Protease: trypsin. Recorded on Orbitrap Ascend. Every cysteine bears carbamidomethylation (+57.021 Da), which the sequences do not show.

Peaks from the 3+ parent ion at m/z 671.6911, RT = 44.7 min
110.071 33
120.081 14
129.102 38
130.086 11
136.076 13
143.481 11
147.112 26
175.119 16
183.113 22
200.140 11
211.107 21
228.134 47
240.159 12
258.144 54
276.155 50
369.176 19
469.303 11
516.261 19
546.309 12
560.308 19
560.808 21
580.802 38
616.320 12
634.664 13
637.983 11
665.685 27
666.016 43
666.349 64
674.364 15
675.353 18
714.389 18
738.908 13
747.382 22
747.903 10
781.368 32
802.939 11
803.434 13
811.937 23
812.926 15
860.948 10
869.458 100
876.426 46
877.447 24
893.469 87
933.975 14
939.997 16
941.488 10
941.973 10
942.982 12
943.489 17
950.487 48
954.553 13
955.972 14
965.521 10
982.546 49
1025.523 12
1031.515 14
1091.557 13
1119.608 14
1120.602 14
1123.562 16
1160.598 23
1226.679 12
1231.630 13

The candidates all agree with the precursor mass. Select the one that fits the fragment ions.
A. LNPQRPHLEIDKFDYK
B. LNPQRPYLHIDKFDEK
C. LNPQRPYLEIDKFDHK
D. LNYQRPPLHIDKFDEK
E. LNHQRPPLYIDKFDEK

LNYQRPPLHIDKFDEK, option D. Number of matched b and y ions: 5 for A, 16 for B, 10 for C, 18 for D and 13 for E.

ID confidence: 99%
Interpreted peaks: 110.071 H immonium; 120.081 F immonium; 129.102 y1-H2O+; 130.086 y1-NH3+; 136.076 Y immonium; 147.112 y1+; 200.140 a2+; 211.107 b2-NH3+; 228.134 b2+; 258.144 y2-H2O+; 276.155 y2+; 516.261 y8++; 560.308 b9++; 560.808 b9++ iso1; 665.685 p-H2O+++; 666.016 p-NH3+++; 666.349 y5+; 674.364 b11++; 675.353 b5+; 738.908 y12-H2O++; 747.903 y12++; 781.368 y6+; 802.939 b13-H2O++; 803.434 b13-NH3++; 811.937 b13++; 860.948 b14-NH3++; 869.458 b7+; 893.469 y14++; 933.975 b15++; 941.488 y15-H2O++; 941.973 y15-NH3++; 950.487 y15++; 954.553 a8+; 965.521 b8-NH3+; 982.546 b8+; 1031.515 y8+; 1119.608 b9+; 1120.602 b9+ iso1